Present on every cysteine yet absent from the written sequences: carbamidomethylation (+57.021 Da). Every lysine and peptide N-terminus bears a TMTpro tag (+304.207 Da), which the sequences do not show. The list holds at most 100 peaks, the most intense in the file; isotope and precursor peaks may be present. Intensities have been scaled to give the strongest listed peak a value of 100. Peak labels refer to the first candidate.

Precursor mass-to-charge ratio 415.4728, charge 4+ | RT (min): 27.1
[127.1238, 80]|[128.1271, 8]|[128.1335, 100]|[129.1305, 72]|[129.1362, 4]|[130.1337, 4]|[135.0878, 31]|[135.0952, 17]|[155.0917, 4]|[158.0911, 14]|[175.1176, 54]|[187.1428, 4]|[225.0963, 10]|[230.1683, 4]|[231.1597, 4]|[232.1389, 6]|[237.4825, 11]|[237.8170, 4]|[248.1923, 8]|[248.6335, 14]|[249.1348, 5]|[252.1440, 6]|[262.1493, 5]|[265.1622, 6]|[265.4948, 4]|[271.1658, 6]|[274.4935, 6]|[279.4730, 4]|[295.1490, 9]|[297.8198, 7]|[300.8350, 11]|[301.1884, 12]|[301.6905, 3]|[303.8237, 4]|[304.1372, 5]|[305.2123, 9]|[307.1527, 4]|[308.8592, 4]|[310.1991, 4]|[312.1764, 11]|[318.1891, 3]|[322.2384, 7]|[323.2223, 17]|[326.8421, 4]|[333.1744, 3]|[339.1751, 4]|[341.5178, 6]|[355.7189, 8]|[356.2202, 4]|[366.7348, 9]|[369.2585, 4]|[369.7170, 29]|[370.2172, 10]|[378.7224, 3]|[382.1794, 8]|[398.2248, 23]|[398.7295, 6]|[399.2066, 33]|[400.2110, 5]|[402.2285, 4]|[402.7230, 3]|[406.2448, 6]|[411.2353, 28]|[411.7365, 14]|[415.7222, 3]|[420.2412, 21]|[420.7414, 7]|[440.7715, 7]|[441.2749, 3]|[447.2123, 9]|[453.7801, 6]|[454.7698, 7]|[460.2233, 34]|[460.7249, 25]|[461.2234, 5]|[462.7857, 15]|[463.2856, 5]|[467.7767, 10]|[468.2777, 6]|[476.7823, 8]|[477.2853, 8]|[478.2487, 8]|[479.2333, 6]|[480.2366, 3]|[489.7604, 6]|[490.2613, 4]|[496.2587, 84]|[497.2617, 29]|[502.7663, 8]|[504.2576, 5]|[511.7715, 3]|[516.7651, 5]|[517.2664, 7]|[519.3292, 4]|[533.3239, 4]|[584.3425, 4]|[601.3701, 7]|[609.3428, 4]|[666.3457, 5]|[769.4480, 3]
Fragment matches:
- 175.1176: y(1) +R
- 312.1764: y(2) +H
- 399.2066: y(3) +S
- 496.2587: y(4) +P
- 248.6335: y(4)²⁺
- 609.3428: y(5) +L
- 231.1597: b(1)²⁺ +R
- 279.4730: b(4)³⁺ +AS[Phospho]H
- 158.0911: y(1)-NH3
- 295.1490: y(2)-NH3
- 382.1794: y(3)-NH3
- 478.2487: y(4)-H2O
- 479.2333: y(4)-NH3
- 601.3701: b(3)-H3PO4
- 301.1884: b(3)-H3PO4²⁺
- 369.7170: b(4)-H3PO4²⁺
- 420.2412: b(5)-H3PO4²⁺
- 460.2233: b(5)-H2O²⁺
- 476.7823: b(6)-H3PO4²⁺
- 516.7651: b(6)-H2O²⁺
- 533.3239: b(7)-H3PO4²⁺
- 225.0963: int(SH)
- 305.2123: whole tag
- 127.1238: tag reporter
- 128.1271: tag reporter
- 128.1335: tag reporter
- 129.1305: tag reporter
- 129.1362: tag reporter
- 130.1337: tag reporter
- 249.1348: y(4)²⁺ 13C
- 301.6905: b(3)-H3PO4²⁺ 13C
- 370.2172: b(4)-H3PO4²⁺ 13C
- 400.2110: y(3) 13C
- 420.7414: b(5)-H3PO4²⁺ 13C
- 460.7249: b(5)-H2O²⁺ 13C
- 461.2234: b(5)-H2O²⁺ 13C2
- 477.2853: b(6)-H3PO4²⁺ 13C
- 480.2366: y(4)-NH3 13C
- 497.2617: y(4) 13C
- 517.2664: b(6)-H2O²⁺ 13C
Putative peptide: RAS[Phospho]HTLLPSHR, probability 98%
Elemental formula: C62[13C]7H117N22[15N]2O21P
Theoretical neutral mass: 1657.8738 Da
Precursor mass error: -7.1 ppm
Explained intensity: 64%
Backbone bonds with an ion: 7 of 10
From protein: Apoptotic chromatin condensation inducer in the nucleus (ACIN1, Q9UKV3)
Residues: 559-569
Taxon: Homo sapiens
Measured neutral mass: 1657.862 Da
Order not shown by the fragments: A2-H4, T5-L6

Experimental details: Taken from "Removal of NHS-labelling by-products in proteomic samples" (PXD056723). Organisms in this study: Homo sapiens and Bos taurus. Sample details: strain: Expi293; material: cell line tryptic peptides; treatment: pooled quench conditions; extract: phosphopeptide enriched (Zr IMAC); pooled channels: Tris, hydroxylamine, methylamine quench. Proteins were digested with trypsin. How were the spectra acquired? On Orbitrap Ascend, using HCD.